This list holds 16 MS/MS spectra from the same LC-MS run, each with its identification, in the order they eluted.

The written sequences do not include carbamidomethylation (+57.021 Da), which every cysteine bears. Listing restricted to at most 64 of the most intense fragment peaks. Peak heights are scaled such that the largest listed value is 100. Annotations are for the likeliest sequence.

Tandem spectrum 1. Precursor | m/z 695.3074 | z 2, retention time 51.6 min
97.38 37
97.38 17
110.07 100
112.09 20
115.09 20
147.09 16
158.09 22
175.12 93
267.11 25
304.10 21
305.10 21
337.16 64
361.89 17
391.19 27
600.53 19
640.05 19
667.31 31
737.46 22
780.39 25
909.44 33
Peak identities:
110.07  imm(H)
112.09  imm(R-NH3)
158.09  y1-NH3+
175.12  y1+
267.11  internal HE
391.19  y3+
667.31  y5+
780.39  y6+
909.44  y7+
Matches:
* GGNDHEIFESER, probability 0.90

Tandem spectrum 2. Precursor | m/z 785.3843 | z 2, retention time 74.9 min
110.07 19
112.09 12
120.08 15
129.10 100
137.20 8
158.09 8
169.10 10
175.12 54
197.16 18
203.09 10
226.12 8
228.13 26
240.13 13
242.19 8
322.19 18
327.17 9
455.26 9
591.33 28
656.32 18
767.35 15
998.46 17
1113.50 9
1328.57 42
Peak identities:
112.09  imm(R-NH3)
158.09  y1-NH3+
175.12  y1+
242.19  b2+
591.33  y5+
998.46  y8+
1113.50  y9+
1328.57  y11+
Matches:
* KISQDEYDAMITR, probability 0.90

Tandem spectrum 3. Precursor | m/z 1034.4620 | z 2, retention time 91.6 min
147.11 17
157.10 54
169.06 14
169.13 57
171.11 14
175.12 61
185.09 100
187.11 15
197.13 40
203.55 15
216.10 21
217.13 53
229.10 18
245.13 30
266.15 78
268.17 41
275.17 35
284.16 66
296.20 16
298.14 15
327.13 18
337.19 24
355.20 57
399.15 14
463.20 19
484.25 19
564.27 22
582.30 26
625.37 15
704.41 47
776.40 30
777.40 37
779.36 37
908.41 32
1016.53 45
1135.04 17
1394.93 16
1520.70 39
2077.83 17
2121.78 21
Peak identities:
147.11  y1+
157.10  a2+
169.13  internal PV-CO
171.11  internal VA
185.09  b2+
197.13  internal PV
216.10  internal SQ
217.13  internal PF-CO
245.13  internal PF
266.15  b3-H2O+
268.17  internal PVA
275.17  y3+
284.16  b3+
298.14  internal AEP
337.19  b4-H2O+
355.20  b4+
463.20  internal PFAM[Oxidation]
484.25  b5+
564.27  y6+
779.36  y8+
908.41  y9+
1520.70  y15-CH4SO+
Matches:
* SPVAEPFAM[Oxidation]DVESQSSDGAK, probability 0.90

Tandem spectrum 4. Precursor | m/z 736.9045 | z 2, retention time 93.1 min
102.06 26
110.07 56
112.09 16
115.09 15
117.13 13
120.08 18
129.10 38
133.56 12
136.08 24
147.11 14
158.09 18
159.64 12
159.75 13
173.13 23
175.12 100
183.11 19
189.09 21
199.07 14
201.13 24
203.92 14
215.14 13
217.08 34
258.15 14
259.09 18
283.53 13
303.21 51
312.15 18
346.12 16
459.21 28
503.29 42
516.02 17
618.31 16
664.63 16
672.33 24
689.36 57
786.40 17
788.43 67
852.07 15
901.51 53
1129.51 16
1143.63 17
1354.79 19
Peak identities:
102.06  imm(E)
112.09  imm(R-NH3)
158.09  y1-NH3+
173.13  a2+
175.12  y1+
183.11  b2-H2O+
189.09  internal SE-CO
199.07  internal SE-H2O
201.13  b2+
217.08  internal SE
258.15  internal EK
259.09  internal EE
303.21  y2+
312.15  b3-H2O+
346.12  internal SEE
459.21  b4+
503.29  y4+
618.31  y5+
672.33  y6-NH3+
689.36  y6+
788.43  y7+
901.51  y8+
1143.63  y10+
Matches:
* LSEELLVADAEKR, probability 0.99

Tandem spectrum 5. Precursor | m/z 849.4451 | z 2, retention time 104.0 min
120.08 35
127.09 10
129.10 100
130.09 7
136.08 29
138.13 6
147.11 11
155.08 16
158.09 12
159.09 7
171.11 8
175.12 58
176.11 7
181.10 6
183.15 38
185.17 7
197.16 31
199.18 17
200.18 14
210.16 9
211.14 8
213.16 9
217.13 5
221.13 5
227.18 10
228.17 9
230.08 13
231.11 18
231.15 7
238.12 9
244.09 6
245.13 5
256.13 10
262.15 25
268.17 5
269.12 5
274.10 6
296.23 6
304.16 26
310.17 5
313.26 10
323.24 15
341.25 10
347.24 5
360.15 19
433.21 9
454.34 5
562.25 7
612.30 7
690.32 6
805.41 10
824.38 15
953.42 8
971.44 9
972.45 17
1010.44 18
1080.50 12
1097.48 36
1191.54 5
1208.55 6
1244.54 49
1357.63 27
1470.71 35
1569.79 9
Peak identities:
120.08  imm(F)
136.08  imm(Y)
158.09  y1-NH3+
175.12  y1+
185.17  internal VL-CO
199.18  internal LL-CO
200.18  a2+
210.16  b2-H2O+
211.14  b2-NH3+
213.16  internal VL
227.18  internal LL
228.17  b2+
274.10  internal SGE
304.16  y2+
313.26  a3+
323.24  b3-H2O+
341.25  b3+
433.21  y3+
454.34  b4+
562.25  y4+
824.38  y6+
953.42  y7+
1010.44  y8+
1097.48  y9+
1244.54  y10+
1357.63  y11+
1470.71  y12+
1569.79  y13+
Matches:
* KVLLFSGEYVEEER, probability 0.99

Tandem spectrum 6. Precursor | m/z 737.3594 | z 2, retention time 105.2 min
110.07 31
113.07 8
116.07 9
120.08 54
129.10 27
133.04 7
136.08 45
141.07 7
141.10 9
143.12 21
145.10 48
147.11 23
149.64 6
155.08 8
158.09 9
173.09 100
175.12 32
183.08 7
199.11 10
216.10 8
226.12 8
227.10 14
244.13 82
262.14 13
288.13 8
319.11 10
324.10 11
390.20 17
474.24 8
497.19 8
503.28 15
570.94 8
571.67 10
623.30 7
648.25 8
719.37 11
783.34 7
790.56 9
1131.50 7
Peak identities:
120.08  imm(F)
129.10  y1-H2O+
133.04  imm(C(cam))
136.08  imm(Y)
145.10  a2+
147.11  y1+
155.08  b2-H2O+
173.09  b2+
226.12  b3-H2O+
244.13  b3+
262.14  y2+
319.11  internal SAC
324.10  internal CY
390.20  y4+
503.28  y5+
Matches:
* TAAVFSACYLGADK, probability 0.99

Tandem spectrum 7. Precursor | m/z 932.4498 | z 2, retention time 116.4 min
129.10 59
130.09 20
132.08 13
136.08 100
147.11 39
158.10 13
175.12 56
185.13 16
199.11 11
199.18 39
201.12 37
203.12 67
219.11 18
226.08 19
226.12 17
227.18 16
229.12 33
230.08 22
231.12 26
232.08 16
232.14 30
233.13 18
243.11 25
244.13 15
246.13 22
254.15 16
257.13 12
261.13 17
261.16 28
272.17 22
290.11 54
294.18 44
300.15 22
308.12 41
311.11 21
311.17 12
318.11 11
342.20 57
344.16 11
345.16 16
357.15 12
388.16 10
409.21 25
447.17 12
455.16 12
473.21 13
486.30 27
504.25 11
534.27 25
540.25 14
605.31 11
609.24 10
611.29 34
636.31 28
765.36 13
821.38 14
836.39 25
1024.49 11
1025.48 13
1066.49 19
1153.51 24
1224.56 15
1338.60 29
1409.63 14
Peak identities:
175.12  y1+
199.18  a2+
227.18  b2+
232.14  y2+
257.13  internal ANA
300.15  internal DLA
342.20  b3+
344.16  y3-NH3+
636.31  y5+
836.39  y7+
1066.49  y9+
1153.51  y10+
1338.60  y12+
1409.63  y13+
Matches:
* LLDLANASTEAEFQEGR, probability 0.90
Apparently also in the isolation window: MVNQNM[Oxidation]YEEVAMDFK, 2+, precursor 932.90. Ions: y1+ 147.11, b2+ 231.12, y2+ 294.18, y3+ 409.21, b4+ 473.21, y4+ 540.25, y5+ 611.29

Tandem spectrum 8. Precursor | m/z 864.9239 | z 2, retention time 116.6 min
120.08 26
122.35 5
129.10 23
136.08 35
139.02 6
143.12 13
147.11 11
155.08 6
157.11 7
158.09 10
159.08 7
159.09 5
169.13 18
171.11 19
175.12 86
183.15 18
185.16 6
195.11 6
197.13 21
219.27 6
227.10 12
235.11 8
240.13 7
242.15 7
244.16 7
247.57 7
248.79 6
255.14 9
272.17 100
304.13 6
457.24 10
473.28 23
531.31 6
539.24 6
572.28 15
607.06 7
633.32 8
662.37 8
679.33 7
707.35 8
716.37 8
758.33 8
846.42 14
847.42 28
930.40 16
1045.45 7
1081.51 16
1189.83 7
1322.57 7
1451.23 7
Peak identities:
120.08  imm(F)
136.08  imm(Y)
143.12  a2+
157.11  y1-H2O+
158.09  y1-NH3+
171.11  b2+
175.12  y1+
242.15  b3+
473.28  y5+
716.37  y8+
1081.51  y11+
Matches:
* AVASYGVSFMGADAGAVR, probability 0.90

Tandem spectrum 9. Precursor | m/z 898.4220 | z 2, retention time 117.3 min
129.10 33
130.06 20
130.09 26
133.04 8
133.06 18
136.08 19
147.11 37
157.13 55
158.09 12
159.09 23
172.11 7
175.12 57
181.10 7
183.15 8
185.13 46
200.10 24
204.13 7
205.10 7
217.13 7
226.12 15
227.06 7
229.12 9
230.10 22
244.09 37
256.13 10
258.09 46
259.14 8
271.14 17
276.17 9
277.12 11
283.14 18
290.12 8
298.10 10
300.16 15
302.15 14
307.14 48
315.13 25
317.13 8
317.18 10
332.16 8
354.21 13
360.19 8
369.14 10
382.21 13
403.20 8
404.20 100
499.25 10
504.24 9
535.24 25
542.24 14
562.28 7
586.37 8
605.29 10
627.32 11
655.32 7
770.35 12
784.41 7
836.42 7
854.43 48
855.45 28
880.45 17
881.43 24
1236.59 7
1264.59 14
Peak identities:
129.10  y1-H2O+
130.09  y1-NH3+
133.04  imm(C(cam))
147.11  y1+
157.13  a2+
185.13  b2+
271.14  internal QAA
290.12  y2-NH3+
300.16  b3+
307.14  y2+
315.13  internal DQA
332.16  internal SIM
404.20  y3+
499.25  b5+
535.24  y4+
Matches:
* ALDQAAQFESSIMPCK, probability 0.90

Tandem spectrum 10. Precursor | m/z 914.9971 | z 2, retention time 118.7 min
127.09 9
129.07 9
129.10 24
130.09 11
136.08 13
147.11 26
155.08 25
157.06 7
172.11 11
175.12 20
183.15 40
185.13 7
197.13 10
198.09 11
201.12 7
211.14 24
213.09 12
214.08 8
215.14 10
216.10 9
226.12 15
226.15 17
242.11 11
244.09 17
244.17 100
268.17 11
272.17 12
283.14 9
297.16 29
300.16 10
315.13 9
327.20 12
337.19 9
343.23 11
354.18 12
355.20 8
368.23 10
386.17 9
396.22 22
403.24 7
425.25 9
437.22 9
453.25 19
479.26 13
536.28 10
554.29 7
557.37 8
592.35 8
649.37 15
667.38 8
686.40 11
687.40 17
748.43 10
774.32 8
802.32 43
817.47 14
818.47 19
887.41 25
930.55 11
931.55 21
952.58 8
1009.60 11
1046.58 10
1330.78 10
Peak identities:
129.07  b2+
129.10  y1-H2O+
130.09  y1-NH3+
136.08  imm(Y)
147.11  y1+
198.09  b3-H2O+
216.10  b3+
226.12  internal PGA
226.15  y2-H2O+
242.11  internal SGP
244.17  y2+
268.17  internal GPL
283.14  internal GPGA
297.16  internal PGAA
343.23  y3+
355.20  internal SGPL
396.22  internal PGAAV
557.37  y5+
952.58  y10+
1009.60  y11+
Matches:
* AGSSSGPLYGPGAAVTIVPK, probability 0.90

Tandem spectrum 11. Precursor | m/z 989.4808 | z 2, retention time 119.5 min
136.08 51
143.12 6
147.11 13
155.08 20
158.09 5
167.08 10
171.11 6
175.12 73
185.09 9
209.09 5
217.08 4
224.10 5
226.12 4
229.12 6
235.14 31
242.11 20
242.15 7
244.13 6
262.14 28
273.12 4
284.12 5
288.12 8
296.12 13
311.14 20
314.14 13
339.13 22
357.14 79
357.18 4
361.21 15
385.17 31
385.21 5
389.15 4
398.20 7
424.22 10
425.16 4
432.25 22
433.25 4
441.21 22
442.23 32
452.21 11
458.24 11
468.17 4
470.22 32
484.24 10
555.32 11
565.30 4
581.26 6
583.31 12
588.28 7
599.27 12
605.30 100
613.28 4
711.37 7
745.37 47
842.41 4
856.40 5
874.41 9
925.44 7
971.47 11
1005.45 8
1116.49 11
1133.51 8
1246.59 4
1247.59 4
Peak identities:
136.08  imm(Y)
147.11  y1+
224.10  internal PGS-H2O
235.14  a2+
242.11  internal PGS
244.13  y2-H2O+
262.14  y2+
288.12  internal SEA
296.12  internal EPS-H2O
314.14  internal EPS
357.14  internal PGSD
361.21  y3+
385.17  internal PSEA
389.15  internal QME
432.25  y4+
470.22  internal PGSDL
484.24  internal PSEAV
599.27  internal PSEAVD
745.37  y7+
856.40  y8-H2O+
874.41  y8+
1005.45  y9+
1116.49  y10-NH3+
1133.51  y10+
1246.59  y11+
1247.59  y11+ isotope
Matches:
* YVPGSDLIQMEPSEAVDK, probability 0.99

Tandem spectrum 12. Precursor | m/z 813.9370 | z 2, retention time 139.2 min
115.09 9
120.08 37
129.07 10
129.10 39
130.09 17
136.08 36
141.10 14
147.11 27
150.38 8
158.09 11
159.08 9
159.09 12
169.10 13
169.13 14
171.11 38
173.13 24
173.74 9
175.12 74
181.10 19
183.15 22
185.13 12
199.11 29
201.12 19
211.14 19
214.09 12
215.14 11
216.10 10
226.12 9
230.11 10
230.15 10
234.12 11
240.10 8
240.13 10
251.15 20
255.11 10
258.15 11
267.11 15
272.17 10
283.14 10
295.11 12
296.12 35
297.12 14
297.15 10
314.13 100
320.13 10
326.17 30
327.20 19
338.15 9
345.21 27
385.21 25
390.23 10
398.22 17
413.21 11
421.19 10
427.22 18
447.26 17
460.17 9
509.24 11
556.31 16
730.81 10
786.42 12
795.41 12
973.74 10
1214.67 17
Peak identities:
129.10  y1-H2O+
130.09  y1-NH3+
147.11  y1+
171.11  a2+
181.10  b2-H2O+
199.11  b2+
296.12  b3-H2O+
314.13  b3+
326.17  internal PLD
385.21  a4+
390.23  y4+
413.21  b4+
427.22  internal PLDT
447.26  y5+
1214.67  y12+
Matches:
* PTDVPLDTILDGSGVK, probability 0.90

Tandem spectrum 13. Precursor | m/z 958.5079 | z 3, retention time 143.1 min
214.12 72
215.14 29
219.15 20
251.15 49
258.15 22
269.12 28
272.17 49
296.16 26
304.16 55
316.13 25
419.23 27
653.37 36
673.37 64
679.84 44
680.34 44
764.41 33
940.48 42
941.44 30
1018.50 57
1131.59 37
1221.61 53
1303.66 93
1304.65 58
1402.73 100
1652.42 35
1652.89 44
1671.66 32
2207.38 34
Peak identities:
214.12  b3+
251.15  internal HL
258.15  internal LGS
304.16  y2+
679.84  b15++
680.34  b15++ isotope
764.41  b9+
1018.50  y8+
1131.59  y9+
1221.61  b14+
1303.66  y11+
1402.73  y12+
1652.89  y14+
Matches:
* AAALGSGHVTVGEAHLVTALACIQLEER, probability 0.90

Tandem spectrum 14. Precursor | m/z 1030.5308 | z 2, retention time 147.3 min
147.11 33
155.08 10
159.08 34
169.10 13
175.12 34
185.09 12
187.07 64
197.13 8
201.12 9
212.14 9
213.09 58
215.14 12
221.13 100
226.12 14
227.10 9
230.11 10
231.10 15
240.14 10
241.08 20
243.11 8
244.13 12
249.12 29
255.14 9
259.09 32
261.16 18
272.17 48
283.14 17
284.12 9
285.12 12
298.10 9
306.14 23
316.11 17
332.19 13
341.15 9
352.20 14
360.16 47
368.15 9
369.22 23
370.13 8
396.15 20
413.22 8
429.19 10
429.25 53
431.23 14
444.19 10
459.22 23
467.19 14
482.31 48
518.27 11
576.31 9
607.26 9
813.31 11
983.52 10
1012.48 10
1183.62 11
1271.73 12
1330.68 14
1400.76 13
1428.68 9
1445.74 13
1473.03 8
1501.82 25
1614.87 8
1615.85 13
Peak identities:
175.12  y1+
255.14  y2-NH3+
272.17  y2+
352.20  y3-NH3+
369.22  y3+
482.31  y4+
983.52  y9+
1183.62  y11+
1445.74  y13+
Matches:
* QSGGTALDFTVSEVADLPPR, probability 0.90
Apparently also in the isolation window: TFGEPDFVIYNAGAFPANK, 2+, precursor 1029.50. Ions: y1+ 147.11, b2+ 249.12, y2+ 261.16, b3+ 306.14, y3+ 332.19, y4+ 429.25, y5+ 576.31

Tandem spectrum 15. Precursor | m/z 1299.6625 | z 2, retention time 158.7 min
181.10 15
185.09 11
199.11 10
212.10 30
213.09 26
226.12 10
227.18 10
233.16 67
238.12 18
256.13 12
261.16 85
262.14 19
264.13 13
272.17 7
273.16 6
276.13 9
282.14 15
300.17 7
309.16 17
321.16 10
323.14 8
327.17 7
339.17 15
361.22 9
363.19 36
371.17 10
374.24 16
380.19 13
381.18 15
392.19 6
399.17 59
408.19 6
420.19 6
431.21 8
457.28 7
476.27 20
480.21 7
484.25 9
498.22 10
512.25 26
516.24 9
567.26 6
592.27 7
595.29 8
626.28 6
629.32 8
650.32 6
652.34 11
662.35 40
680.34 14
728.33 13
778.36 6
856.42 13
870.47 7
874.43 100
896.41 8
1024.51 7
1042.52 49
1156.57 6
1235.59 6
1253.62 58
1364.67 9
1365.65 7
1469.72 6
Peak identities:
181.10  internal PT-H2O
185.09  internal PD-CO
199.11  internal PT
212.10  internal PN
213.09  internal PD
226.12  internal QP
227.18  internal LL
233.16  a2+
238.12  internal GPT-H2O
256.13  internal GPT
261.16  b2+
262.14  y2+
300.17  internal WL
309.16  internal PNP
327.17  internal AGPT
363.19  y3+
374.24  b3+
380.19  internal PNPA
381.18  internal PAPD
399.17  internal PDW
431.21  internal TSEL
476.27  y4+
512.25  internal PDWL
567.26  internal PAPDW
592.27  internal PNPAPD
629.32  internal PTTSEL
662.35  y5+
680.34  internal PAPDWL
728.33  internal PDWLTD
856.42  y7-H2O+
870.47  b9-H2O+
874.43  y7+
1024.51  y9-H2O+
1042.52  y9+
1156.57  y10+
1235.59  y11-H2O+
1253.62  y11+
1364.67  y12-NH3+
Matches:
* FLLAGPTTSELSQPNPAPDWLTDK, probability 0.90

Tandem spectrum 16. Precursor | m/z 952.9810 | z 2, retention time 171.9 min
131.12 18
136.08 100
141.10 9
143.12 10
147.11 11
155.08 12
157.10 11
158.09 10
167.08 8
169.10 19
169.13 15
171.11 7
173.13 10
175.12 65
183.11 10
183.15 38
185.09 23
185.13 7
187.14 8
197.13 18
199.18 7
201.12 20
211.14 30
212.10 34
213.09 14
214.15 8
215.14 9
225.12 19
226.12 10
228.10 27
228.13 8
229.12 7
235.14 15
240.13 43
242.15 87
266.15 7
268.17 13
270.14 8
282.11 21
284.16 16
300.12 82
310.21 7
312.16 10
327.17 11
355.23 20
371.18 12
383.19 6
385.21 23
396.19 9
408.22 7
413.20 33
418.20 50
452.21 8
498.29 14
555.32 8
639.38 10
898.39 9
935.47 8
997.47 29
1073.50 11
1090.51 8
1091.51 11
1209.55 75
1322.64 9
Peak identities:
143.12  a2+
158.09  y1-NH3+
171.11  b2+
175.12  y1+
268.17  b3+
282.11  internal PSD-H2O
300.12  internal PSD
312.16  internal PDV
383.19  internal PDVA
413.20  internal LPSD
418.20  y4+
452.21  b5-H2O+
997.47  y9+
1209.55  y11+
1322.64  y12+
Matches:
* GLPSDLLPDVAFFDAGDR, probability 0.90

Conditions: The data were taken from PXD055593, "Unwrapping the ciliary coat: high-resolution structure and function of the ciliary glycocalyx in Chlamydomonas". Sample source (organism): Chlamydomonas reinhardtii. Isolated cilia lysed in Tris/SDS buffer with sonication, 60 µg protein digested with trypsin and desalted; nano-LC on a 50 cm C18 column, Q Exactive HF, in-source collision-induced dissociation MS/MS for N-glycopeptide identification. Sample conditions: strain: M32; genotype: wild type; material: isolated cilia. The digest was prepared with trypsin. Instrument: Q Exactive HF (fragmentation by HCD).